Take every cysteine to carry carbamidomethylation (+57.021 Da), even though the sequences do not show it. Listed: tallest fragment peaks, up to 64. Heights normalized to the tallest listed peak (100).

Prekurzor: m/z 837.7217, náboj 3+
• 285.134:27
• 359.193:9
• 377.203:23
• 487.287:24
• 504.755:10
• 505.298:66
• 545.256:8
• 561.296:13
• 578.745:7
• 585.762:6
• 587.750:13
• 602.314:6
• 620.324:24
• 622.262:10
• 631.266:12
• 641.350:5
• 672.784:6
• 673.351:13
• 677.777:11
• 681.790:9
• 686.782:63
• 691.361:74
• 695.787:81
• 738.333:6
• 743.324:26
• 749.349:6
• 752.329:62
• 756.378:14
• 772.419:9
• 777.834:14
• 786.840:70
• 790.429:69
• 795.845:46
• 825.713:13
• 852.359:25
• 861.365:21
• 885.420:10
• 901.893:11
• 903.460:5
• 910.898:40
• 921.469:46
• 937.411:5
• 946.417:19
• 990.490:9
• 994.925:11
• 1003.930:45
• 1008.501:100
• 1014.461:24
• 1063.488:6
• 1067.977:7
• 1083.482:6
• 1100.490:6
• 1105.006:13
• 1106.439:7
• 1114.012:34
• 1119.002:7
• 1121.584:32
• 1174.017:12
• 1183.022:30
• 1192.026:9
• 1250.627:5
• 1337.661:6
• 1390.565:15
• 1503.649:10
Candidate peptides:
  FHTVRDEECSELSMVADKTEK [near certain]
Mass error: +0.6 ppm | Intensity explained: 92% | Neutral mass: 2510.143 Da | Order taken from the database: F1-H2, V4-R5, T19-E20
Peak identities: 285.134: b2, 359.193: y3-H2O, 377.203: y3, 487.287: y4-H2O, 504.755: y9(2+), 505.298: y4, 561.296: y10(2+), 578.745: b9-H2O(2+), 587.750: b9(2+), 602.314: y5-H2O, 620.324: y5, 622.262: b10-H2O(2+), 631.266: b10(2+), 641.350: b5, 673.351: y6-H2O, 686.782: b11-H2O(2+), 691.361: y6, 695.787: b11(2+), 743.324: b12-H2O(2+), 749.349: y13(2+), 752.329: b12(2+), 756.378: b6, 772.419: y7-H2O, 786.840: b13-H2O(2+), 790.429: y7, 795.845: b13(2+), 852.359: b14-H2O(2+), 861.365: b14(2+), 885.420: b7, 901.893: b15-H2O(2+), 903.460: y8-H2O, 910.898: b15(2+), 921.469: y8, 937.411: b16-H2O(2+), 946.417: b16(2+), 990.490: y9-H2O, 994.925: b17-H2O(2+), 1003.930: b17(2+), 1008.501: y9, 1014.461: b8, 1063.488: y18(2+), 1067.977: b18(2+), 1105.006: y19-H2O(2+), 1114.012: y19(2+), 1121.584: y10, 1174.017: b20-H2O(2+), 1183.022: b20(2+), 1250.627: y11, 1337.661: y12, 1390.565: b11, 1503.649: b12

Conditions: This sample is of Mus musculus origin. Urine exosomes isolated by differential ultracentrifugation, DTT-treated, urea-denatured, reduced, alkylated, trypsin digested, C18 cleanup; nano-HPLC coupled to LTQ XL Orbitrap, CID top3, label-free quantitation, triplicate runs. Enzyme used for proteolysis: trypsin. Fragmentation: CID.